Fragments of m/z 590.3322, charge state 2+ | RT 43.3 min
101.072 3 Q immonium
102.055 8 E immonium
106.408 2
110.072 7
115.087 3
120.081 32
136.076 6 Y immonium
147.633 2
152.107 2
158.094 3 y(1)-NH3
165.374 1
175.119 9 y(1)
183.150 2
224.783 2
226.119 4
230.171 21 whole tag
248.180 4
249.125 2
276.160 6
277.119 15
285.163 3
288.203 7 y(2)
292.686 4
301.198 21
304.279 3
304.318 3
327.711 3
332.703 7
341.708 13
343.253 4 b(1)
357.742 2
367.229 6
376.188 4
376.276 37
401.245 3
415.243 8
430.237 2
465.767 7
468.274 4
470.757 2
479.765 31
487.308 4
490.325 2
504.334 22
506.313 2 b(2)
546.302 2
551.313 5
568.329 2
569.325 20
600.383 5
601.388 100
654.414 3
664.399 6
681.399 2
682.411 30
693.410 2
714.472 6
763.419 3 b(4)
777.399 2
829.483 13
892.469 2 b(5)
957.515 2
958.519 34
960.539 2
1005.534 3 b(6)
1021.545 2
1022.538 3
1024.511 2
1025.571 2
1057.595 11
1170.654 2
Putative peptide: (tmt)-IYQEEIR (confidence 80%); or (tmt)-LYQEEIR (confidence 10%)
Mass alone cannot separate the I and L versions.
Observed mass: 1178.650 Da

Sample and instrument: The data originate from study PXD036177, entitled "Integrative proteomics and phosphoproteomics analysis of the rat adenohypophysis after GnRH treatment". Sample: Rattus norvegicus. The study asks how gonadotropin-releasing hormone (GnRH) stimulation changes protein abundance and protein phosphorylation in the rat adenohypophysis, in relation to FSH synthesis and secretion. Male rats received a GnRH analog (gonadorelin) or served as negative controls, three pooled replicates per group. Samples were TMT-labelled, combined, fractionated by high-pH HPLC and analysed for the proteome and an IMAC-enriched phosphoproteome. Experimental condition: material: adenohypophysis; multiplexed conditions: negative control and GnRH (gonadorelin) treated. Protein cleavage by trypsin. Spectra from Q Exactive HF, fragmentation method HCD.